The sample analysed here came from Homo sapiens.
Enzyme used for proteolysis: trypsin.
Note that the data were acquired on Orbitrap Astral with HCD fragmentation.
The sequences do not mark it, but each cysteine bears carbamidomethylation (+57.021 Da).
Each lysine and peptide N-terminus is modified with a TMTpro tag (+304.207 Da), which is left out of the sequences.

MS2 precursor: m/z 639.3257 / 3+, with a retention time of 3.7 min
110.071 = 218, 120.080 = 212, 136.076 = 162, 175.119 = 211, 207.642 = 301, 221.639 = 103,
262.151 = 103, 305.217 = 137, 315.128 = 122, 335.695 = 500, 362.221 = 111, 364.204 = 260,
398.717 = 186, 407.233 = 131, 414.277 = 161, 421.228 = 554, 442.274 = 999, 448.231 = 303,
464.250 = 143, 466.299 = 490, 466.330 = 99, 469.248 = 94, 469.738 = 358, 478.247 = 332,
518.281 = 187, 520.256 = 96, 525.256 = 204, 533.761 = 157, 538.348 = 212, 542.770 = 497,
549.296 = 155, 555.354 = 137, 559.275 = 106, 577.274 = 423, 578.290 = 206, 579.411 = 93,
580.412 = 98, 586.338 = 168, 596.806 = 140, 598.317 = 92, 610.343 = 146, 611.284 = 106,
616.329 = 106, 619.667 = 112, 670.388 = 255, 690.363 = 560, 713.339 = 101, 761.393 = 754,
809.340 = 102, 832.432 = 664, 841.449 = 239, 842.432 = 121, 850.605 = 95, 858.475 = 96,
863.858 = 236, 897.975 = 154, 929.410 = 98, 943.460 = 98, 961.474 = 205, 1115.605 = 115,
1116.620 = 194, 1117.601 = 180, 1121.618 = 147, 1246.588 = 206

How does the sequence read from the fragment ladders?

Taking the precursor at m/z 639.3257 with its charge of 3+, we get a neutral mass of 1914.955 Da.

Series: y; read from: C-terminus; start: water plus a proton (19.018):
y1 175.119: +156.101 = R
y3 448.231: +273.112 = tentatively C(+57.02) + L/I, or S + W, order unknown
y4 577.274: +129.043 = E
y5 690.363: +113.089 = L/I
y6 761.393: +71.030 = A
y7 832.432: +71.039 = A
y8 961.474: +129.042 = E
y? 1246.588: +285.114 = a gap that this step does not resolve
From the last y ion to the intact peptide (MH+): 669.37 = a gap that this step does not resolve

b-ion series, N-terminus onward, starting at 1.007 (a proton):
b1 442.274: +441.267 = H with the terminal +304.21
b2 555.354: +113.080 = L/I
b3 670.388: +115.034 = D
b5 841.449: +171.061 = tentatively G + N, order unknown

Given the precursor mass, the b ion at 841.449 and the y ion at 961.474 break bonds that are 114.05 apart: N

Reading, N- to C-terminus: HLD[171.061 Da]NEAALE[273.112 Da]R (unresolved stretches are given as masses). Any L could be I.

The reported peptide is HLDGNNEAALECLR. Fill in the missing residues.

Gap 171.061 -> GN (171.064)
Gap 273.112 -> C(cam)L (273.115)
Whole peptide: calculated 1914.954 Da, measured 1914.955.

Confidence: high, 99%
Labelled peaks: 110.071 is imm H, 175.119 is y1, 221.639 is b1²⁺, 315.128 is internal NEA, 335.695 is b3²⁺, 364.204 is b4²⁺, 414.277 is a1, 421.228 is b5²⁺, 442.274 is b1, 448.231 is y3, 469.248 is b6-H2O²⁺, 469.738 is b6-NH3²⁺, 478.247 is b6²⁺, 533.761 is b7-H2O²⁺, 542.770 is b7²⁺, 555.354 is b2, 577.274 is y4, 578.290 is b8²⁺, 670.388 is b3, 690.363 is y5, 761.393 is y6, 832.432 is y7, 841.449 is b5, 943.460 is y8-H2O, 961.474 is y8, 1246.588 is y11